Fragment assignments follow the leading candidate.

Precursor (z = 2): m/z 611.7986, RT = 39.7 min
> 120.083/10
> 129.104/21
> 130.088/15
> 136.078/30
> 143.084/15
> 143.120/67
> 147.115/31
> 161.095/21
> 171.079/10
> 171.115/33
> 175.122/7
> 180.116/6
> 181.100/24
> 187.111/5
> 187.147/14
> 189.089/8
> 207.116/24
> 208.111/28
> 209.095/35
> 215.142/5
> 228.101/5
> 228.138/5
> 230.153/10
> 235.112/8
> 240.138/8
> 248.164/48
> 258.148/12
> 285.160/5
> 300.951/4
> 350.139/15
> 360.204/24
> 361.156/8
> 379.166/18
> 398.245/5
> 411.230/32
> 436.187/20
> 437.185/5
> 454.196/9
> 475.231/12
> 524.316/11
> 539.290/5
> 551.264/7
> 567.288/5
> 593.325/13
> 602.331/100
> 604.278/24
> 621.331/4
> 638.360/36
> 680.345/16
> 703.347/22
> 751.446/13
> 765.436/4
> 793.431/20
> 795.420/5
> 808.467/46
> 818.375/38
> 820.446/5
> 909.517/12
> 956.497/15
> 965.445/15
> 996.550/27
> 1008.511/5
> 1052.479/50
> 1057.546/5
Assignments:
120.083,F immonium
143.120,a2
171.115,b2
175.122,y1
230.153,a3
240.138,b3-H2O
258.148,b3
350.139,int SFD
360.204,y3
475.231,y4
604.278,y5
703.347,y6
818.375,y7
965.445,y8
1052.479,y9
Hits:
- AVSFDVEDGQR (99%)
Modifications: none
Elemental formula: C51H79N15O20
Monoisotopic mass: 1221.5626 Da
Cleavages seen: 8 of 10
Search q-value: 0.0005
Measured neutral mass: 1221.583 Da

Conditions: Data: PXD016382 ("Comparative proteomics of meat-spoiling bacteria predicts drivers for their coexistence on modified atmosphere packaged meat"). Conditions of this sample: material: bacterial cells; medium: meat simulation medium; time: exponential growth phase. Digestion enzyme: trypsin. Instrument = Q Exactive HF-X; fragmentation = HCD.